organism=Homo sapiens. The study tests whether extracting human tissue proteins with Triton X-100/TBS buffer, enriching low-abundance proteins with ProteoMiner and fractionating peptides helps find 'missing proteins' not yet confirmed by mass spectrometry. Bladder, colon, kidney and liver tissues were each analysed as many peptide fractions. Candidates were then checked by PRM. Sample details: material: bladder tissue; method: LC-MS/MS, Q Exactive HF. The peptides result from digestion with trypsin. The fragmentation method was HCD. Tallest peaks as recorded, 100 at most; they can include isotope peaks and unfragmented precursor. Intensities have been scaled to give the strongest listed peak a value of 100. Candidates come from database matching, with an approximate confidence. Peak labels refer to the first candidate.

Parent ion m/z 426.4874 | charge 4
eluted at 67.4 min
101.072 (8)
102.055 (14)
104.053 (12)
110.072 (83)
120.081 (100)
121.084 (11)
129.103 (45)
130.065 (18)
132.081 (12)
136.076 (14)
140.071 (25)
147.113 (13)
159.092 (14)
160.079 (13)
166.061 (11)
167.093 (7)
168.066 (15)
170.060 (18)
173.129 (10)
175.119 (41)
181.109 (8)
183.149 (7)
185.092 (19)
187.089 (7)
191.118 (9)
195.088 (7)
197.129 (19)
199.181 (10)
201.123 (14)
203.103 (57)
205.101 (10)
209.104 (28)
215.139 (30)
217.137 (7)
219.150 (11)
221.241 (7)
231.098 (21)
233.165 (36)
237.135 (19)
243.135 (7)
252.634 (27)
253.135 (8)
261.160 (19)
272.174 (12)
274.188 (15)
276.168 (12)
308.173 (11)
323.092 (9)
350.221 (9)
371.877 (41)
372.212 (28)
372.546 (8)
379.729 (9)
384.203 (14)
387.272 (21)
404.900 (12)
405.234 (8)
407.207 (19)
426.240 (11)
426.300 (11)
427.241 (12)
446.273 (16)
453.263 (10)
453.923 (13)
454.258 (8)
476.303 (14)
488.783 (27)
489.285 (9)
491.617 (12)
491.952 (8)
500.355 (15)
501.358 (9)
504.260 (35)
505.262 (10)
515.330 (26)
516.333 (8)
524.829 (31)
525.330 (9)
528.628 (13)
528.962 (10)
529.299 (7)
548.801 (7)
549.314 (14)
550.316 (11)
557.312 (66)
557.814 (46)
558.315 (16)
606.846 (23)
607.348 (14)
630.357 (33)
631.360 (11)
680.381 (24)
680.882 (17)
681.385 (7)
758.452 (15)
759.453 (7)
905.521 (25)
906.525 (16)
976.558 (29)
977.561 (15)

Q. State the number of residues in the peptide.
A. The peptide is 14 residues long.

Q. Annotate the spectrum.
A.
  175.119 y1
  274.188 y2
  387.272 y3
  515.330 y4
  630.357 y5
  758.452 y6
  379.729 y6(2+)
  905.521 y7
  453.263 y7(2+)
  976.558 y8
  488.783 y8(2+)
  557.312 y9(2+)
  371.877 y9(3+)
  606.846 y10(2+)
  404.900 y10(3+)
  680.381 y11(2+)
  453.923 y11(3+)
  491.617 y12(3+)
  231.098 b2
  548.801 y9-NH3(2+)
  203.103 a2
  181.109 int HA-CO
  209.104 int HA
  215.139 int EL-CO
  233.165 int LF-CO
  237.135 int VH
  243.135 int EL
  261.160 int LF
  308.173 int VHA
  384.203 int FVH
  101.072 Imm-Q
  102.055 Imm-E
  110.072 Imm-H
  120.081 Imm-F
  121.084 Imm-F iso1
  372.212 y9(3+) iso1
  372.546 y9(3+) iso2
  405.234 y10(3+) iso1
  454.258 y11(3+) iso1
  489.285 y8(2+) iso1
  491.952 y12(3+) iso1
  516.333 y4 iso1
  557.814 y9(2+) iso1
  558.315 y9(2+) iso2
  607.348 y10(2+) iso1
  631.360 y5 iso1
  680.882 y11(2+) iso1
  681.385 y11(2+) iso2
  759.453 y6 iso1
  906.525 y7 iso1
  977.561 y8 iso1

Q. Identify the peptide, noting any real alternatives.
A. TELFVHAFKDQLVR
Certainty: 99%